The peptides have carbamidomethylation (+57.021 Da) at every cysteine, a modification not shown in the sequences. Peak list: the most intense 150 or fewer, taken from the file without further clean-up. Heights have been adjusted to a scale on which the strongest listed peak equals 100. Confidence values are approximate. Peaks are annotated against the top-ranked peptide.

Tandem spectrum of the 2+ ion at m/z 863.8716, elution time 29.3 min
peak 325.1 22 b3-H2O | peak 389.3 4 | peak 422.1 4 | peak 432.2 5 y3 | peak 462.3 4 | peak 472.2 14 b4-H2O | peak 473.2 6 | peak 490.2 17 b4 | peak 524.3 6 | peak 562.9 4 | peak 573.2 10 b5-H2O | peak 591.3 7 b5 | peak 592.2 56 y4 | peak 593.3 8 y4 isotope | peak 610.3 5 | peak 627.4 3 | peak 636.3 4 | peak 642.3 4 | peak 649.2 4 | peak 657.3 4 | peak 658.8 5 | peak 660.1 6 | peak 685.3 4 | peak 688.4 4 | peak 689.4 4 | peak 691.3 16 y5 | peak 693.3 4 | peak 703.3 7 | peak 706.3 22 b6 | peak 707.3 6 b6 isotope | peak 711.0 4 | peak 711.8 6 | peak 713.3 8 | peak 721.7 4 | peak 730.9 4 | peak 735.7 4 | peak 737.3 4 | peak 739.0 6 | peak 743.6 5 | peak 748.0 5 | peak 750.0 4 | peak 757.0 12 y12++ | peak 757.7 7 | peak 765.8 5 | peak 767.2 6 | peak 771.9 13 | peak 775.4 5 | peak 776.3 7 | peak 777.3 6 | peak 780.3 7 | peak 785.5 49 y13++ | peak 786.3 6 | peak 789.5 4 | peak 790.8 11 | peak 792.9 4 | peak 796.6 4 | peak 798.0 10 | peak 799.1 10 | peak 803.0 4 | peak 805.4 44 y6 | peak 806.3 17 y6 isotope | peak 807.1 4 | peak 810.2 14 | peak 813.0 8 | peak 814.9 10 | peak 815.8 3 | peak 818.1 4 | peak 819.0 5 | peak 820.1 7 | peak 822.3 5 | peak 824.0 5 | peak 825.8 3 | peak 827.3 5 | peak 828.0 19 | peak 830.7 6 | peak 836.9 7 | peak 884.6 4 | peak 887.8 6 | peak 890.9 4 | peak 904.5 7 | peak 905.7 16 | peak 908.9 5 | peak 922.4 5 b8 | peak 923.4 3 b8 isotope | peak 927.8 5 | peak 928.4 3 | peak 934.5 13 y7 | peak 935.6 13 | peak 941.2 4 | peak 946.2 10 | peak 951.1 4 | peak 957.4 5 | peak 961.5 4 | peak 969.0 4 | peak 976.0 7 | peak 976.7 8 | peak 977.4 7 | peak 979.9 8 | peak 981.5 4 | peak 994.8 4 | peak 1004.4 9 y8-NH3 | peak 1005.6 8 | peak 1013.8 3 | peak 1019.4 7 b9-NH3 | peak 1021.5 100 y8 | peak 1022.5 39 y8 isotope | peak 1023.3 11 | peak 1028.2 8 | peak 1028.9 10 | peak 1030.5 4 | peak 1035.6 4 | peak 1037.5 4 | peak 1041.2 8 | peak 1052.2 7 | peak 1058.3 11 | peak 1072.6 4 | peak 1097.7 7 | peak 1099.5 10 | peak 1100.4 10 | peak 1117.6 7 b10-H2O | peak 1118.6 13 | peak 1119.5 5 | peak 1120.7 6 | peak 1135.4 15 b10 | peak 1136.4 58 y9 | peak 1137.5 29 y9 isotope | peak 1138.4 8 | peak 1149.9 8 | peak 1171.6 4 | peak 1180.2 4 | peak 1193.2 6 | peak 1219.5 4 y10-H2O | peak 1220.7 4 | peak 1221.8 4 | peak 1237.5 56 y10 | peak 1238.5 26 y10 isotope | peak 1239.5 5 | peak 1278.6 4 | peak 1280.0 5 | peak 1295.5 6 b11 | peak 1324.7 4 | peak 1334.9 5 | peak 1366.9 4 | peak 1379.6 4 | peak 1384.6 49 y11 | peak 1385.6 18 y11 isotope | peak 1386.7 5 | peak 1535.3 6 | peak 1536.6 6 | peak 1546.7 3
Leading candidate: [+27.9949]-EGKFTDSENVCQER
Probability: 0.85
Modifications: formylation on the N-terminus
Theoretical neutral mass: 1725.7264 Da
Mass error: +1.3 ppm
Bond coverage: 11 of 13
Protein's organism: Homo sapiens
Observed mass: 1725.729 Da
Residues the ladder does not order: Q12-R14

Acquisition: organism=Homo sapiens. Sample conditions: material: blood plasma, immunodepleted of 14 abundant proteins. Protein cleavage by trypsin. The mass spectrometer used was LTQ Orbitrap Elite, with CID as the fragmentation method. Fragments were measured at unit resolution, so match them within 0.5 m/z.